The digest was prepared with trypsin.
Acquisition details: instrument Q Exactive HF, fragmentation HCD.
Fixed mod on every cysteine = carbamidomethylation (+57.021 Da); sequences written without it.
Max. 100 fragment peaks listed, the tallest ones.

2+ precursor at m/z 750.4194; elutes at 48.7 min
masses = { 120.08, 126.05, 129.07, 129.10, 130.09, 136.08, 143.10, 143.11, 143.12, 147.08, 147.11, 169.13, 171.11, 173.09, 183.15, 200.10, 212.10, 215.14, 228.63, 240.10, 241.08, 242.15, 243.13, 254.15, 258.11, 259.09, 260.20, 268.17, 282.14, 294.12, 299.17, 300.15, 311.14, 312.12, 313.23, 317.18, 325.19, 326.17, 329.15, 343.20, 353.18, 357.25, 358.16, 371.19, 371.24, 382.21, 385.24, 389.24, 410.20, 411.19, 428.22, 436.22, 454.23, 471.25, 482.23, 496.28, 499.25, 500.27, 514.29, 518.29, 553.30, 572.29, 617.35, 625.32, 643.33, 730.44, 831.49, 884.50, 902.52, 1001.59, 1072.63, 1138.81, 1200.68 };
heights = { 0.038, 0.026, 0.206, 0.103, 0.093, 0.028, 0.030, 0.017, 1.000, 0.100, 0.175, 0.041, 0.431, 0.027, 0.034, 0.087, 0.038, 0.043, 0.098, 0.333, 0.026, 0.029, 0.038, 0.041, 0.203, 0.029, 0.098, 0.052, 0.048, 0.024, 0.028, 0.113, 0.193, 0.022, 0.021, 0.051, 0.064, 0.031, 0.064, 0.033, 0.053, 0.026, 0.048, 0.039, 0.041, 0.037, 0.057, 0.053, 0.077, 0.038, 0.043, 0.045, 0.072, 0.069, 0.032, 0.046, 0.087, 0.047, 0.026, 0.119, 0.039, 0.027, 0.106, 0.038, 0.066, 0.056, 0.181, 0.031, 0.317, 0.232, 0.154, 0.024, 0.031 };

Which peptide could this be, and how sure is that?
GIEQAVATLVEEIK
Certainty: confident, 99%
Other possibilities: nothing close

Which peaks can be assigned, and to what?
y1 147.11 | y2 260.20 | y3 389.24 | y4 518.29 | y5 617.35 | y6 730.44 | y7 831.49 | y8 902.52 | y9 1001.59 | y10 1072.63 | y11 1200.68 | b2 171.11 | b3 300.15 | b4 428.22 | b5 499.25 | y1-18 129.10 | y1-17 130.09 | y4-18 500.27 | y8-18 884.50 | b3-18 282.14 | b4-18 410.20 | b4-17 411.19 | b5-17 482.23 | a2 143.12 | int. AT 173.09 | int. QA 200.10 | int. TL 215.14 | int. EQ-18 240.10 | int. EE-18 241.08 | int. AVA 242.15 | int. IE 243.13 | int. EQ 258.11 | int. EE 259.09 | int. QAV 299.17 | int. EQA-18 311.14 | int. EQA 329.15 | int. AVAT 343.20 | int. VEE 358.16 | int. VATL 385.24 | int. LVEE 471.25